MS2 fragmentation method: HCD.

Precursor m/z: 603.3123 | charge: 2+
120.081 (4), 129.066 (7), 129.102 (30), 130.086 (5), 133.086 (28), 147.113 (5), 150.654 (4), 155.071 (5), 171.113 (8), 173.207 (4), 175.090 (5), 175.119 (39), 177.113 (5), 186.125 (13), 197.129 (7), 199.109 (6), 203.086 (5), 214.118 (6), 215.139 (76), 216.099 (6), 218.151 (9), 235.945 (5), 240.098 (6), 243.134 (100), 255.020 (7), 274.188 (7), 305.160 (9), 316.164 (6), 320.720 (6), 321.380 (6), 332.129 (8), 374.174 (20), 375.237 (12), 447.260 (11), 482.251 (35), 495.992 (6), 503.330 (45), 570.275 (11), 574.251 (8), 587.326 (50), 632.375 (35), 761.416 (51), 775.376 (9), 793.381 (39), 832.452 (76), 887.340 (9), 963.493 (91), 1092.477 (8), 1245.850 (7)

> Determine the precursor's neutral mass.
From (m/z − 1.00728) × 2 we get 1204.610 Da.

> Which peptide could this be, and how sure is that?
LEMAEEKTVR, 99%

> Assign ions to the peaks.
mz,ion
175.119,y1 +R
274.188,y2 +V
375.237,y3 +T
503.330,y4 +K
632.375,y5 +E
761.416,y6 +E
832.452,y7 +A
963.493,y8 +M
482.251,y8^2
243.134,b2 +LE
374.174,b3 +M
574.251,b5 +AE
215.139,a2
175.090,int(MA-CO)
203.086,int(MA)
332.129,int(EMA)

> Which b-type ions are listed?
b2, b3 and b5.

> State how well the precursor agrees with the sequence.
The mass error is -1.8 ppm, as the calculated m/z is 603.3134.

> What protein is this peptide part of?
Alpha-taxilin (TXLNA, P40222), residues 444 to 453.

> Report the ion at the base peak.
That's b2 at m/z 243.134, in other words the first 2 residues (LE), charge 1+.